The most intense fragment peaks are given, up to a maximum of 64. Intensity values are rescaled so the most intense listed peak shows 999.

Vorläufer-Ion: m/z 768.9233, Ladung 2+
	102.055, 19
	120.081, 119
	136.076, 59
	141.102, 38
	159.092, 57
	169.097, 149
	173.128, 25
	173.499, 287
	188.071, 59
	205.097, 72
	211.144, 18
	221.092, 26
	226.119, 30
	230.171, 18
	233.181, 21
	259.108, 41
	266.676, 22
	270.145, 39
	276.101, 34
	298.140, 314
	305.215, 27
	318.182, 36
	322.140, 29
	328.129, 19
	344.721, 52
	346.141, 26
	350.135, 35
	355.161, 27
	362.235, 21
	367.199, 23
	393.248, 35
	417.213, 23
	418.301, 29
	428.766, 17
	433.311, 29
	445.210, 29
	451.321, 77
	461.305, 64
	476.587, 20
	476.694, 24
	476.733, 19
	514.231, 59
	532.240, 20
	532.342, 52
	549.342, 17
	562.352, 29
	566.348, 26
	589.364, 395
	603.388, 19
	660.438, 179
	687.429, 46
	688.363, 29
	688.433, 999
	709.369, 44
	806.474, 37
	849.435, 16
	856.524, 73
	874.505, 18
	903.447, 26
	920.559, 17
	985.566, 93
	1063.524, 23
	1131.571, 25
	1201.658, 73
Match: (+304.21)-GVAGVPAEFSIW
Probability correct: 99%
Not ruled out: none in contention
Modified residues: a TMTpro tag on the N-terminus
Elemental formula: C67[13C]7H110N14[15N]2O19
Theoretical neutral mass: 1535.8309 Da
Error: +0.8 ppm
Cleavages seen: 9 of 11
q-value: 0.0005
Organism: Mus musculus
Measured neutral mass: 1535.832 Da
Interpreted peaks: 102.055 [Imm-E], 120.081 [Imm-F], 141.102 [int. PA-CO], 159.092 [Imm-W], 169.097 [int. PA], 205.097 [y1], 298.140 [int. PAE], 305.215 [whole tag], 318.182 [y2], 362.235 [b1], 433.311 [a2], 445.210 [int. PAEF], 461.305 [b2], 532.240 [int. PAEFS], 532.342 [b3], 589.364 [b4], 660.438 [a5], 688.433 [b5], 856.524 [b7], 985.566 [b8], 1201.658 [b10-H2O]

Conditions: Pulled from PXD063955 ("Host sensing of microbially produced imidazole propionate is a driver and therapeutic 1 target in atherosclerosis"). Sample organism: Mus musculus. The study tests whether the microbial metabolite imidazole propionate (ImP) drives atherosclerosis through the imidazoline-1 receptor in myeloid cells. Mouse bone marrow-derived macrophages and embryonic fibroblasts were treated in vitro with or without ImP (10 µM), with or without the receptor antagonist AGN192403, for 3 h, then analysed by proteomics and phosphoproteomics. Cells lysed in 2% SDS/TCEP buffer with protease and phosphatase inhibitors, boiled, clarified; protein digested and analysed by LC-MS/MS on an Orbitrap Fusion, likely isobaric-labelled multiplexes with peptide fractions. Digestion enzyme: trypsin. The mass spectrometer used was Orbitrap Fusion, with HCD as the fragmentation method.